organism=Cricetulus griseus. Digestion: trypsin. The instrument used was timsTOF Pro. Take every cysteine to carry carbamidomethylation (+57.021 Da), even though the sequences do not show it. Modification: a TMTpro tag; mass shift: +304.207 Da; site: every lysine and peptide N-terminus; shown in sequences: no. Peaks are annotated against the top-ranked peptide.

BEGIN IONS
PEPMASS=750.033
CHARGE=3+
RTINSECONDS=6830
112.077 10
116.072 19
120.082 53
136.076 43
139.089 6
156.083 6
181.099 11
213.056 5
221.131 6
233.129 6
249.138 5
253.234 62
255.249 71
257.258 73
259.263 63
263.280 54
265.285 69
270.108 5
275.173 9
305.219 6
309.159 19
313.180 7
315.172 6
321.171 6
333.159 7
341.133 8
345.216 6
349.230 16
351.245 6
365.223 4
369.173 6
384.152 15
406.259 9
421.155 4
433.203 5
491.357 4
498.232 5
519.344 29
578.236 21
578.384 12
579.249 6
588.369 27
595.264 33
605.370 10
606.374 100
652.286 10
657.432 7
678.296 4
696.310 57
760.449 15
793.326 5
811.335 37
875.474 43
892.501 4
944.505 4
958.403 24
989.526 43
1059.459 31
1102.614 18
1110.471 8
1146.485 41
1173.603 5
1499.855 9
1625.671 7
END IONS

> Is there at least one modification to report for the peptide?
Negative.

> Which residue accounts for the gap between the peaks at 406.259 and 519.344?
For a gap of 113.085, the match is leucine or isoleucine (L/I), with residue mass 113.084.

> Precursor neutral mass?
With 1.00728 as the proton mass, (m/z − 1.00728) × 3 = 2247.077 Da.

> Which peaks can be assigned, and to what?
120.08 -> imm(F) | 136.08 -> imm(Y) | 270.11 -> PGD internal | 384.15 -> PGDN internal | 406.26 -> b1 | 421.16 -> PYC internal | 519.34 -> b2 | 578.24 -> y4-NH3 | 578.38 -> a3 | 588.37 -> b3-H2O | 595.26 -> y4 | 606.37 -> b3 | 678.30 -> y5-H2O | 696.31 -> y5 | 760.45 -> b5 | 793.33 -> y6-H2O | 811.34 -> y6 | 875.47 -> b6 | 958.40 -> y7 | 989.53 -> b7 | 1059.46 -> y8 | 1146.49 -> y9 | 1625.67 -> y14-NH3

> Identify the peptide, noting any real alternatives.
- TLSPGDNLSTFDTPYCR (confidence 99%)

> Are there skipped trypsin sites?
Missed sites: 0.

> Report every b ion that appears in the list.
b1, b2, b3, b5, b6 and b7.

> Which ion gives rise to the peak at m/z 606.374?
At m/z 606.374 the ion is b3, which denotes the first 3 residues (TLS), charge 1+.

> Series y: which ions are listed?
y4, y5, y6, y7, y8 and y9.